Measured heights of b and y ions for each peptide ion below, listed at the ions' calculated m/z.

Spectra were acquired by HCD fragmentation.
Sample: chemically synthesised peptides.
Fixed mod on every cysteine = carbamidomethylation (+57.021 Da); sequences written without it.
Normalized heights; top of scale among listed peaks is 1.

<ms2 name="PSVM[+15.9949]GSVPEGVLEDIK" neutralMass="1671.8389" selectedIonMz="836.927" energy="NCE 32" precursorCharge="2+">
<moz>147.1128 185.0921 260.1969 284.1605 375.2238 431.1959 488.2173 504.2664 575.2494 617.3505 674.3178 773.4404 957.4346 999.5357 1056.5031 1098.6041 1185.6361 1242.6576 1389.6930 1413.6566 1575.7935</moz>
<RelativeIntensity>0.174 0.198 0.195 0.169 0.109 0.137 0.038 0.106 0.097 0.166 0.156 0.097 0.044 1.000 0.051 0.147 0.054 0.202 0.094 0.051 0.045</RelativeIntensity>
<ann>"y1" "b2" "y2" "b3" "y3" "b4" "b5" "y4" "b6" "y5" "b7" "y7" "b10" "y9" "b11" "y10" "y11" "y12" "y13" "b14" "y15"</ann>
</ms2>

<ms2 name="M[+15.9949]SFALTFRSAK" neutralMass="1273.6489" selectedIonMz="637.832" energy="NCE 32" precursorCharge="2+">
<moz>147.1128 218.1499 235.0747 305.1819 382.1431 411.7452 447.2638 453.1802 461.2831 520.7980 564.3140 608.3515 709.3992 822.4832 893.5203 1040.5887 1127.6207</moz>
<RelativeIntensity>0.757 0.046 0.718 0.046 0.614 0.059 0.112 0.175 0.125 0.161 0.117 0.323 0.959 0.886 1.000 0.439 0.225</RelativeIntensity>
<ann>"y1" "y2" "b2" "y3" "b3" "y7++" "y8++" "b4" "y4" "y9++" "y10++" "y5" "y6" "y7" "y8" "y9" "y10"</ann>
</ms2>

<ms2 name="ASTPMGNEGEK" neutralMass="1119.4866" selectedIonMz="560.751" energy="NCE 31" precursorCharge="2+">
<moz>147.1128 159.0764 260.1241 276.1554 333.1768 382.6658 431.1922 462.2195 481.7160 576.2624 633.2839 764.3243 861.3771 962.4247 1049.4568</moz>
<RelativeIntensity>0.026 0.032 0.009 0.003 0.028 0.014 1.000 0.012 0.169 0.016 0.228 0.189 0.696 0.039 0.003</RelativeIntensity>
<ann>"y1" "b2" "b3" "y2" "y3" "y7++" "y8++" "y4" "y9++" "y5" "y6" "y7" "y8" "y9" "y10"</ann>
</ms2>

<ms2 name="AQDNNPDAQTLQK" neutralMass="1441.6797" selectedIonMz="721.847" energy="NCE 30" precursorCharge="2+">
<moz>147.1128 200.1030 275.1714 315.1299 388.2554 429.1729 489.3031 543.2158 617.3617 686.3286 688.3988 803.4258 900.4785 1014.5214 1128.5643 1243.5913</moz>
<RelativeIntensity>0.121 0.230 0.062 0.099 0.065 0.061 0.144 0.167 0.081 0.043 0.113 0.072 1.000 0.135 0.080 0.252</RelativeIntensity>
<ann>"y1" "b2" "y2" "b3" "y3" "b4" "y4" "b5" "y5" "y12++" "y6" "y7" "y8" "y9" "y10" "y11"</ann>
</ms2>

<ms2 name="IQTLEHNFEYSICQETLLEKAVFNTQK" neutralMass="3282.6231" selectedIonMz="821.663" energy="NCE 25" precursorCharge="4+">
<moz>147.1128 242.1499 556.7722 603.6452 637.3304 638.3038 641.3399 681.8199 696.3983 724.7050 760.9196 807.4359 824.9489 904.9642 961.5062 983.4945 1005.0222 1014.8341 1057.5203 1086.5540 1112.5371 1275.6005</moz>
<RelativeIntensity>0.062 0.372 0.218 0.148 0.054 0.051 0.062 0.147 0.050 0.058 0.083 0.078 0.313 1.000 0.347 0.068 0.473 0.789 0.132 0.370 0.073 0.080</RelativeIntensity>
<ann>"y1" "b2" "b9++" "y15+++" "y5" "b10++" "y16+++" "b11++" "y12++" "y18+++" "y13++" "y7" "y14++" "y15++" "y16++" "b8" "y17++" "y25+++" "y26+++" "y18++" "b9" "b10"</ann>
</ms2>

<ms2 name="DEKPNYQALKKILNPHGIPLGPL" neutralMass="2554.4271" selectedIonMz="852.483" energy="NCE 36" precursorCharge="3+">
<moz>132.1019 229.1547 245.0768 286.1761 373.1718 399.2602 438.1983 470.2245 496.3130 584.2675 609.3970 658.3539 714.8959 747.3308 771.4379 803.4774 828.4594 875.3893 900.5302 945.5153 946.4265 974.0260 1014.5731 1030.5680 1059.5105 1079.0944 1092.1385 1127.6571 1240.7412 1368.8362</moz>
<RelativeIntensity>0.013 1.000 0.065 0.588 0.038 0.042 0.010 0.024 0.579 0.018 0.023 0.022 0.015 0.034 0.019 0.035 0.043 0.015 0.068 0.018 0.033 0.045 0.018 0.095 0.026 0.014 0.046 0.035 0.021 0.013</RelativeIntensity>
<ann>"y1" "y2" "b2" "y3" "b3" "y4" "b7++" "b4" "y5" "b5" "y6" "b11++" "b12++" "b6" "b13++" "y8" "b14++" "b7" "y9" "b16++" "b8" "b17++" "y10" "b18++" "b9" "b19++" "y20++" "y11" "y12" "y13"</ann>
</ms2>

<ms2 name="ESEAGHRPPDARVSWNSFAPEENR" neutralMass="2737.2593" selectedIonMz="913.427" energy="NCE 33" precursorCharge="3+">
<moz>175.1190 289.1619 418.2045 644.2998 652.3105 715.3369 767.3431 831.9028 862.4053 938.9379 986.4690 1047.9906 1063.4803 1064.5195 1076.4756 1161.5598</moz>
<RelativeIntensity>0.178 0.442 0.116 0.305 0.096 0.141 0.224 1.000 0.109 0.086 0.294 0.130 0.137 0.076 0.684 0.172</RelativeIntensity>
<ann>"y1" "y2" "y3" "y5" "b12++" "y6" "b7" "y14++" "y7" "b17++" "y17++" "b19++" "y9" "y18++" "b10" "y20++"</ann>
</ms2>

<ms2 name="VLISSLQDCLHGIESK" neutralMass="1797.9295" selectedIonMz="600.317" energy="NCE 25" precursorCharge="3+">
<moz>147.1128 213.1598 234.1448 326.2438 363.1874 413.2758 529.7504 533.2930 593.7797 650.3217 670.3519 693.8377 737.3538 783.4359 793.8958 850.4378 943.4666 1058.4935 1186.5521</moz>
<RelativeIntensity>0.012 0.368 0.058 0.047 0.026 0.008 0.017 0.054 0.059 0.086 0.041 0.234 0.753 0.011 1.000 0.103 0.027 0.046 0.028</RelativeIntensity>
<ann>"y1" "b2" "y2" "b3" "y3" "b4" "y9++" "y5" "y10++" "y11++" "y6" "y12++" "y13++" "y7" "y14++" "y15++" "y8" "y9" "y10"</ann>
</ms2>

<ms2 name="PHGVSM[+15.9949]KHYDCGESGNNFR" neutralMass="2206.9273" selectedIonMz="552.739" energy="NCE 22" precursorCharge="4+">
<moz>235.1190 275.6403 304.1510 322.1874 347.6670 436.2303 443.5219 462.5290 505.5432 528.5601 534.5539 550.2732 553.5610 584.7639 591.5754 607.2947 629.5897 664.7792 693.2899 694.3267 757.8112 801.3272 823.3693 829.8380</moz>
<RelativeIntensity>0.026 0.017 0.068 0.075 0.414 0.133 0.054 0.058 1.000 0.161 0.356 0.222 0.110 0.103 0.053 0.396 0.054 0.055 0.130 0.667 0.560 0.091 0.021 0.063</RelativeIntensity>
<ann>"b2" "y4++" "y5++" "y2" "y6++" "y3" "b11+++" "b12+++" "b13+++" "y13+++" "b14+++" "y4" "b15+++" "b10++" "b16+++" "y5" "b17+++" "b11++" "b12++" "y6" "b13++" "b14++" "y7" "b15++"</ann>
</ms2>

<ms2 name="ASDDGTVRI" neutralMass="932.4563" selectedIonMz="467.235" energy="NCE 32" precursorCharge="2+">
<moz>132.1019 159.0764 288.2030 387.2714 389.1303 488.3191 545.3406 660.3675 775.3945 862.4265</moz>
<RelativeIntensity>0.061 0.303 0.155 0.164 0.057 0.087 0.907 0.683 1.000 0.330</RelativeIntensity>
<ann>"y1" "b2" "y2" "y3" "b4" "y4" "y5" "y6" "y7" "y8"</ann>
</ms2>

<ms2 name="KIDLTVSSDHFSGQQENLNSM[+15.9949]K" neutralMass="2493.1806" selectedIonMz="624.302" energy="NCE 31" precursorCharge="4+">
<moz>147.1128 242.1863 294.1482 357.2133 381.1802 470.2973 495.2232 505.9195 548.7853 571.3450 608.3073 622.3195 665.8355 667.3289 670.4134 694.3463 722.3502 758.3755 822.4048 851.3928 886.9261 943.9476 979.4513</moz>
<RelativeIntensity>0.253 0.074 0.127 0.118 0.387 0.154 0.668 0.076 0.182 0.387 0.550 0.227 0.434 0.168 0.248 0.604 0.718 1.000 0.463 0.262 0.159 0.132 0.134</RelativeIntensity>
<ann>"y1" "b2" "y2" "b3" "y3" "b4" "y4" "b14+++" "b10++" "b5" "y5" "b11++" "b12++" "b18+++" "b6" "b13++" "y6" "b14++" "b15++" "y7" "b16++" "b17++" "y8"</ann>
</ms2>

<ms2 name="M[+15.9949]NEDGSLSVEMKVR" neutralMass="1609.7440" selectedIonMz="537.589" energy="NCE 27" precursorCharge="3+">
<moz>175.1190 262.0856 267.1650 274.1874 331.6863 381.2206 391.1282 402.2823 424.7366 481.2786 524.7946 533.3228 553.3054 610.8188 662.3654 675.3401 732.3616 761.4338</moz>
<RelativeIntensity>0.132 0.247 0.059 0.090 0.046 0.128 0.128 0.118 0.303 0.212 0.156 0.271 0.524 1.000 0.567 0.764 0.382 0.348</RelativeIntensity>
<ann>"y1" "b2" "y4++" "y2" "y5++" "y6++" "b3" "y3" "y7++" "y8++" "y9++" "y4" "y10++" "y11++" "y5" "y12++" "y13++" "y6"</ann>
</ms2>

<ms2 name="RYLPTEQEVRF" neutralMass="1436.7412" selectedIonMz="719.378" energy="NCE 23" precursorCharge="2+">
<moz>166.0863 322.1874 421.2558 433.2558 636.8384 678.3569 760.3988 1005.5000 1017.5000 1118.5841</moz>
<RelativeIntensity>0.023 0.040 1.000 0.121 0.531 0.250 0.233 0.089 0.753 0.071</RelativeIntensity>
<ann>"y1" "y2" "y3" "b3" "b10++" "y5" "b6" "y8" "b8" "y9"</ann>
</ms2>